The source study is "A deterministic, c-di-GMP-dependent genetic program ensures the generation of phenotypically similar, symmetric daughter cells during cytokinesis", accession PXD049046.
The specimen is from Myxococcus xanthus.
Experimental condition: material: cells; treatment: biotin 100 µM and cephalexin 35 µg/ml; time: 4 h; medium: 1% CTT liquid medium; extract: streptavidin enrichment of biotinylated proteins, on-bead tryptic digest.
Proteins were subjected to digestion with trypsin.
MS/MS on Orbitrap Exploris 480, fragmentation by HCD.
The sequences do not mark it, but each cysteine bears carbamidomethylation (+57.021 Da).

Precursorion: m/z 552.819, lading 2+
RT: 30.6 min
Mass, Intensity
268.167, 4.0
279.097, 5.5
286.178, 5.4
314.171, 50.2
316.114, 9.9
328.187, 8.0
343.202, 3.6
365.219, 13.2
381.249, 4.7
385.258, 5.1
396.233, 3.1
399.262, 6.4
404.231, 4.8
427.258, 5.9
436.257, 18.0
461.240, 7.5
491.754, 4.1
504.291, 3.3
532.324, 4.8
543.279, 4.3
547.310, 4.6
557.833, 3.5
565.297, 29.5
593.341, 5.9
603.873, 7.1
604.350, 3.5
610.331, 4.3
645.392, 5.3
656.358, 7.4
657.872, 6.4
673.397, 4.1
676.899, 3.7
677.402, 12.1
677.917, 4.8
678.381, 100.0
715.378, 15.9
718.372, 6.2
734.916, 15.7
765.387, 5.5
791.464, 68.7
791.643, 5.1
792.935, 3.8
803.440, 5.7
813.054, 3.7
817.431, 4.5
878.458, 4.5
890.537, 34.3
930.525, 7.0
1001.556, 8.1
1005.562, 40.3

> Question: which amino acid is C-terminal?
Lysine, i.e. K.

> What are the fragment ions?
286.178 is a_3 | 314.171 is b_3 | 328.187 is internal DVI | 365.219 is y_3 | 396.233 is y_7++ | 399.262 is a_4 | 427.258 is b_4 | 436.257 is y_4 | 461.240 is internal LEAF | 565.297 is y_5 | 678.381 is y_6 | 791.464 is y_7 | 890.537 is y_8 | 1005.562 is y_9

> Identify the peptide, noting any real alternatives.
VDVILEAFAK
Match confidence: firm